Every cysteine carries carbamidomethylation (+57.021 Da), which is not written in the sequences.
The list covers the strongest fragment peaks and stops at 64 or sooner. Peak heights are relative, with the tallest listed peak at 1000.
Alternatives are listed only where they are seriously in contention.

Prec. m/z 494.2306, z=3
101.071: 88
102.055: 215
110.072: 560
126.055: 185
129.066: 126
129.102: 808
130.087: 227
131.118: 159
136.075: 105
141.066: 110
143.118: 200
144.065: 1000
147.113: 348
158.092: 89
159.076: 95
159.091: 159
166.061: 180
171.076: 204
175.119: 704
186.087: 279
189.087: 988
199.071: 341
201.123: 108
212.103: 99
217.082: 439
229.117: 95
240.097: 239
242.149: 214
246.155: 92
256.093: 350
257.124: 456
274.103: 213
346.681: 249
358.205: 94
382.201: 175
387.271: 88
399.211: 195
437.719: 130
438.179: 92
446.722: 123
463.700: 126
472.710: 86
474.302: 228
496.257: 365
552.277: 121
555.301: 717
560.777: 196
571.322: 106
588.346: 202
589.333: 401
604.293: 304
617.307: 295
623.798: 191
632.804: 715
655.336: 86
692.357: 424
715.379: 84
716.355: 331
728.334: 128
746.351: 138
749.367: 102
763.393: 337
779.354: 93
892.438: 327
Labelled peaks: a2 (189.087) | y5 (555.301) | y12²⁺ (632.804) | y1 (175.119) | imm H (110.072) | b2 (217.082) | y6 (692.357) | y9²⁺ (496.257) | b3-H2O (256.093) | b2-H2O (199.071) | y7 (763.393) | y8 (892.438) | y11²⁺ (604.293) | y6²⁺ (346.681) | imm E (102.055) | b3 (274.103) | y10²⁺ (560.777) | y3 (399.211) | y12-H2O²⁺ (623.798) | y7²⁺ (382.201) | y8-H2O²⁺ (437.719) | b9²⁺ (463.700) | y8²⁺ (446.722) | internal-TG-H2O (141.066) | internal-EV-CO (201.123) | internal-TG (159.076) | internal-EV (229.117) | y1-NH3 (158.092)
Candidate: DTGSEVEAHGVSHR 99%
Chemical formula: C59H93N21O24
Precursor mass error: -0.2 ppm
Share of listed intensity explained: 53%
Bond coverage: 10 of 13
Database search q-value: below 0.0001
Protein match: Synemin (Synm, Q70IV5)
Residues: 1468-1481
Neutral mass: 1479.670 Da
Stretches of unproven order: D1-T2, G10-V11, S12-H13

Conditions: The origin of the sample is Mus musculus. Membrane preparations extracted with 100 mM Na2CO3 pH 11, pellets solubilized in ComplexioLyte91, short SDS-PAGE, in-gel tryptic digestion; nanoLC C18 reversed-phase, LTQ Orbitrap XL (also Q Exactive HF-X), label-free quantification. Enzymatic digestion was performed using trypsin.